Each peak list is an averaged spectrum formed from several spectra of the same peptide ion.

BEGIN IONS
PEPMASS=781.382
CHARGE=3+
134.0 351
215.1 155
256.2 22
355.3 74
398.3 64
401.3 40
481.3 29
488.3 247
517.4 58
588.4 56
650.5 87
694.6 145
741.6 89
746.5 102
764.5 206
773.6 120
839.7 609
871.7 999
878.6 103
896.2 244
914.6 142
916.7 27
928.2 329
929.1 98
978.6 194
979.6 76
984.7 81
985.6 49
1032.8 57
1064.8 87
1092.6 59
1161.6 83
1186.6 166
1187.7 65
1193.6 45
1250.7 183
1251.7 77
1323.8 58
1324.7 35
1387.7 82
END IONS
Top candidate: DVC(cam)IIPVSAHGTNPASAAM(ox)VGMK
ID confidence: 75%
Other contenders: DVC(cam)IIPVSAHGTNPASAAMVGM(ox)K (25%)
Positional isomers that this scan does not fully resolve.
Fragment assignments, taking the likeliest candidate:
978.6: y10
1193.6: y12 +TN
1387.7: y14 +HG
694.6: y14++
773.6: y16++ +SA
871.7: y18++ +PV
928.2: y19++ +I
984.7: y20++ +I
1064.8: y21++ +C(cam)
215.1: b2 +DV
488.3: b4 +C(cam)I
588.4: y12-H2O++
764.5: y16-H2O++
1250.7: y13 or b12
979.6: y10 iso1

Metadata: Organism: Zea mays. Fragmentation method: HCD. The fragment scans are low resolution (about ±0.5 m/z).